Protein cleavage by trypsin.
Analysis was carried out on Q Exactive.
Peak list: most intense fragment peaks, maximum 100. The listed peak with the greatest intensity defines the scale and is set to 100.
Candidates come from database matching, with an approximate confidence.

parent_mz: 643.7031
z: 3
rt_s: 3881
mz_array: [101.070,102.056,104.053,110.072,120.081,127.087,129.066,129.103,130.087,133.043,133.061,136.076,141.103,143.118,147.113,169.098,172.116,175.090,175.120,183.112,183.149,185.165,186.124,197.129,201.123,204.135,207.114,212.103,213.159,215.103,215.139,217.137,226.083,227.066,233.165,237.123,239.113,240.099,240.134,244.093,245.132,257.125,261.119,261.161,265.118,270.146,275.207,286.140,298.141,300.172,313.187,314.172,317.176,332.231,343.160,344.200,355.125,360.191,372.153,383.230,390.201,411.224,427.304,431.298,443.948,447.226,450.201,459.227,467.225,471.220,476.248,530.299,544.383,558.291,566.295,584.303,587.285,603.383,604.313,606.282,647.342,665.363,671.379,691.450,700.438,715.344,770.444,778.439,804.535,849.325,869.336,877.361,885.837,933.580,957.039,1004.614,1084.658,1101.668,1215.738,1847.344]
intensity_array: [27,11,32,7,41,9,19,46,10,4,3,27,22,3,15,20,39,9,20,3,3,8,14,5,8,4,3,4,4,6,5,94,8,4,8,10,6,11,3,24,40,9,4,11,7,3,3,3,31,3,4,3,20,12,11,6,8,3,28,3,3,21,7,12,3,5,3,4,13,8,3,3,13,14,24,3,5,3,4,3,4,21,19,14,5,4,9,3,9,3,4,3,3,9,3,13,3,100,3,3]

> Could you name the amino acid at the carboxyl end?
It is lysine (K).

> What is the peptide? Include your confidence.
MLVDQQIPAELFLVGKK
Confidence: 99%
Competing matches: none

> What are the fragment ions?
* 101.070 = imm(Q)
* 102.056 = imm(E)
* 104.053 = imm(M)
* 120.081 = imm(F)
* 129.103 = y1-H2O
* 130.087 = y1-NH3
* 147.113 = y1
* 217.137 = a2
* 245.132 = b2
* 275.207 = y2
* 298.141 = int PAE
* 314.172 = int AEL
* 332.231 = y3
* 343.160 = int VDQ
* 344.200 = b3
* 372.153 = int DQQ
* 390.201 = int ELF
* 411.224 = int IPAE
* 431.298 = y4
* 459.227 = b4
* 471.220 = int VDQQ
* 544.383 = y5
* 558.291 = int PAELF
* 587.285 = b5
* 671.379 = int PAELFL
* 691.450 = y6
* 715.344 = b6
* 804.535 = y7
* 933.580 = y8
* 1004.614 = y9
* 1101.668 = y10

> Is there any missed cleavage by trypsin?
1; cleavage was missed after K16.